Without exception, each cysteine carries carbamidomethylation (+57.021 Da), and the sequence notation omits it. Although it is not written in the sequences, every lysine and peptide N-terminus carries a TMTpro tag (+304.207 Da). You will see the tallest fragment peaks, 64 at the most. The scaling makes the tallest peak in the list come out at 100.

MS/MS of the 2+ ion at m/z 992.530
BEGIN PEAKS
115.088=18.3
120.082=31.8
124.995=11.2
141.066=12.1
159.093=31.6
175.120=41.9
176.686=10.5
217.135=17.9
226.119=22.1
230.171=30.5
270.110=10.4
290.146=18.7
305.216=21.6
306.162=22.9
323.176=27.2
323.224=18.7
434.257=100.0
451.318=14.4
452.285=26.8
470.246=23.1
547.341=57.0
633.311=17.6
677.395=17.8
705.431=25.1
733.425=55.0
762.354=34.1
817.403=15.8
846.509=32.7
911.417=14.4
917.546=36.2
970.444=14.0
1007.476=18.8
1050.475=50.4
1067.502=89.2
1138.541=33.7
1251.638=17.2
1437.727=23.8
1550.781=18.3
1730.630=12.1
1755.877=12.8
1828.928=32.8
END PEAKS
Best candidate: EIWLAPPQFYEMR (0.90)
Calculated monoisotopic mass: 1983.0249 Da
Bond coverage: 8 of 12
Organism: Mus musculus
Neutral mass: 1983.045 Da
Order taken from the database: P7-E11
Ions assigned: 120.082 is immonium F, 159.093 is immonium W, 175.120 is y1, 226.119 is int. PQ, 305.216 is whole tag, 306.162 is y2, 323.176 is int. PPQ, 434.257 is b1, 547.341 is b2, 705.431 is a3, 733.425 is b3, 762.354 is int. PPQFYE, 846.509 is b4, 917.546 is b5, 970.444 is y7, 1050.475 is y8-NH3, 1067.502 is y8, 1138.541 is y9, 1251.638 is y10, 1550.781 is y12

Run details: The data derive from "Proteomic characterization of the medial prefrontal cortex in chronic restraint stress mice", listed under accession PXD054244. Source organism: Mus musculus. Sample conditions: material: medial prefrontal cortex. The protease used was trypsin. Instrument used: Orbitrap Fusion Lumos.